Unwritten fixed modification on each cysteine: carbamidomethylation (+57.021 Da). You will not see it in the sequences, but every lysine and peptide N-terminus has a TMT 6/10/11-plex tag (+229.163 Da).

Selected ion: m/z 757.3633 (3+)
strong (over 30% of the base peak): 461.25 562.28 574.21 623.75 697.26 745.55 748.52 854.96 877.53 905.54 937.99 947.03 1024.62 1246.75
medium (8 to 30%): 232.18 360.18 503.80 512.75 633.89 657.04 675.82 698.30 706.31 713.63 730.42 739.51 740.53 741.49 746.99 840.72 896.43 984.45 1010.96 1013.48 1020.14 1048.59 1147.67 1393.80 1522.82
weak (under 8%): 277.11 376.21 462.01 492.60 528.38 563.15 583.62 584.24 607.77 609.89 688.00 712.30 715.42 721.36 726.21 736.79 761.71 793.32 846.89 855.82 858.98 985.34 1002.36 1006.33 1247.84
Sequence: QGYQYDYVFEWTTQGR
ID confidence: confident
Matched intensity: 68%
Cleavages seen: 12 of 15
Protein: non-specific serine/threonine protein kinase (PAPYR_9415, A0ABQ8U8H0)
Residues: 327-342
Organism: Paratrimastix pyriformis
Measured neutral mass: 2269.068 Da
What each peak is:
y(2)	232.18
y(3)	360.18
y(4)	461.25
y(6)	748.52
y(7)	877.53
y(8)	1024.62
y(8)++	512.75
y(13)++	846.89
b(4)	706.31
b(6)	984.45
b(7)	1147.67
b(8)	1246.75
b(8)++	623.75
b(9)	1393.80
b(9)++	697.26
b(10)	1522.82
b(11)++	854.96
b(12)++	905.54
b(14)++	1020.14
b(15)++	1048.59
y(6)-H2O	730.42
y(8)-H2O++	503.80
b(12)-H2O++	896.43
b(13)-H2O++	947.03
b(14)-H2O++	1010.96
y(5) or y(9)++	562.28
b(6) isotope	985.34
b(8) isotope	1247.84

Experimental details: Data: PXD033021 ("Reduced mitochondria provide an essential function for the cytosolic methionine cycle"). Organism(s): Paratrimastix pyriformis. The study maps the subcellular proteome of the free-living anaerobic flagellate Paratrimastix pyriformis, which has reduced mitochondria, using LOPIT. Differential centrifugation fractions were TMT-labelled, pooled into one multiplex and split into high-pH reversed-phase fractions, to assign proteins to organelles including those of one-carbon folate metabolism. Experimental condition: material: cells; tmt channels: differential centrifugation subcellular fractions (LOPIT). Enzyme used for proteolysis: trypsin. The mass spectrometer used was Orbitrap Fusion, with CID as the fragmentation method. Low-resolution MS/MS; allow 0.5 m/z on fragment masses.